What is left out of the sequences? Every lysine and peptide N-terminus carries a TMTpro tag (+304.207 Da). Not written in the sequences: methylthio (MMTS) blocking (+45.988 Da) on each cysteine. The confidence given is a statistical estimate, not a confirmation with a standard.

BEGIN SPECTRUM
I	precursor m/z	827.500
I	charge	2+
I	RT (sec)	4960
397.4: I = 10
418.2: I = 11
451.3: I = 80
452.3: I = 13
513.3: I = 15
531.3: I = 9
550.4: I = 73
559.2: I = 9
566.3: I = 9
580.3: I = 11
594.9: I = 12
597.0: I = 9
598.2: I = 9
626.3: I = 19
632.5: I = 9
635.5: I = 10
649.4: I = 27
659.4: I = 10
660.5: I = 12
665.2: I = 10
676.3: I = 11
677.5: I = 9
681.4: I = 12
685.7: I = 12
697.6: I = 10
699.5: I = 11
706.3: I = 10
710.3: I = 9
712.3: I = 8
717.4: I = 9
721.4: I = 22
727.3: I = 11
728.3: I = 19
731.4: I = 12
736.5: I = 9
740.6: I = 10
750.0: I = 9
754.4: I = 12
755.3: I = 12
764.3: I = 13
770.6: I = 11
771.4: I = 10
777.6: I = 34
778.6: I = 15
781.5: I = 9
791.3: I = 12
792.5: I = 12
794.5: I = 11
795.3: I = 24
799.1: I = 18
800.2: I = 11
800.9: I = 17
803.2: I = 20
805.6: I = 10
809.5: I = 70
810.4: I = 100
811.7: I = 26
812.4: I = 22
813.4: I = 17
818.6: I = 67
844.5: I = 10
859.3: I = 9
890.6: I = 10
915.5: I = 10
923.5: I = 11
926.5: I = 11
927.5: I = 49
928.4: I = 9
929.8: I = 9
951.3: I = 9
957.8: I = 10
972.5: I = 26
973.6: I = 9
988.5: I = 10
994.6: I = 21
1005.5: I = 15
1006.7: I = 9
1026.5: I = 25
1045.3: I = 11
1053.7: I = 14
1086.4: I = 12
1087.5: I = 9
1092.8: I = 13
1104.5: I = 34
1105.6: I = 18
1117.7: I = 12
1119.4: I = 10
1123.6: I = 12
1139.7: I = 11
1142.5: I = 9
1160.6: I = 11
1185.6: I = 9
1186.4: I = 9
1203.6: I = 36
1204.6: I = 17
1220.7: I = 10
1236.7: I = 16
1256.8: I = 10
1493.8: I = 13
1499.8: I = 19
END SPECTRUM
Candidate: ILEALETEK
Reliability: high, 99%
Could also be: none close
Modified residues: only the fixed ones
Chemical formula: C62[13C]14H130N12[15N]4O23
Calculated monoisotopic mass: 1652.9846 Da
Intensity explained: 29%
Bonds covered: 8 of 8
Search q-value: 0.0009
Species: Homo sapiens
Measured neutral mass: 1652.985 Da
Residues the ladder does not order: none
Annotation:
- 810.4: y4
- 451.3: y1
- 818.6: prec-H2O(2+)
- 1203.6: b8
- 994.6: y6
- 1204.6: b8 13C
- 1236.7: y8
- 513.3: b2-H2O
- 452.3: y1 13C
- 681.4: y3
- 660.5: b3
- 731.4: b4
- 1123.6: y7
- 923.5: y5
- 418.2: b1
- 580.3: y2
- 844.5: b5
- 531.3: b2
- 1185.6: b8-H2O
- 632.5: a3

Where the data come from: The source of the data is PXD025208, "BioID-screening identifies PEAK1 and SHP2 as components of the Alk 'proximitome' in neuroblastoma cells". The sample material stems from Homo sapiens. The sample: strain: neuroblastoma cell line expressing inducible ALK-BirA*; material: cells; extract: streptavidin pull-down of biotinylated proteins. Protease: trypsin. Fragmentation by CID; spectra measured on Orbitrap Fusion Lumos. Expect fragment mass errors of up to 0.5 m/z.